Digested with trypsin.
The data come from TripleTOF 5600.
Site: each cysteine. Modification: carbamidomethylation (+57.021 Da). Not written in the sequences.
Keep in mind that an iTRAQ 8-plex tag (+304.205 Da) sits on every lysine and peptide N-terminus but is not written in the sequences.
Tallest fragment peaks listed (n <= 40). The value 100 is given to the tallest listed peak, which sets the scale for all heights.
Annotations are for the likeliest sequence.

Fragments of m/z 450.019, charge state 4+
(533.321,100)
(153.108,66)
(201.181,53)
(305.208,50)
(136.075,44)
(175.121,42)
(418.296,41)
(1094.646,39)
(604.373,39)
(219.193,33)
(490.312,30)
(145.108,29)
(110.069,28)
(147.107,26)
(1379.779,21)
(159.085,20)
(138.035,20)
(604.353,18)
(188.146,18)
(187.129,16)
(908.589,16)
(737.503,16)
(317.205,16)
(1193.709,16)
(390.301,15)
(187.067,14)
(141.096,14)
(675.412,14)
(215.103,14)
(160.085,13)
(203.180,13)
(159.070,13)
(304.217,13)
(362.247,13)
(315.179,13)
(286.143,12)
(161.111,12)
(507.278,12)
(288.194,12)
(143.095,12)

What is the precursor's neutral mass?
Result 1796.047 Da; calc: (m/z − 1.00728) × 4.

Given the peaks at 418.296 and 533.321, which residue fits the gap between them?
The peaks are 115.025 apart, matching aspartate (D) with residue mass 115.027.

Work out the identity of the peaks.
b2	533.32
y1	175.12
b1	418.30
y7	1094.65
y6²⁺	490.31
y10	1379.78
b3	604.35
y5	908.59
y8	1193.71
a1	390.30
y2²⁺	304.22

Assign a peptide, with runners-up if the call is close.
- IDAVDASTIKR: firm

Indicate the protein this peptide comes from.
mitochondrial processing peptidase (Ahy_A07g036377, A0A445CG04), residues 483 to 493 (shared; other genes: 1).

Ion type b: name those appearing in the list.
b1, b2 and b3.

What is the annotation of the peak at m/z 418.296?
The peak at m/z 418.296 comes from b1, that is, the first residue (I), charge 1+.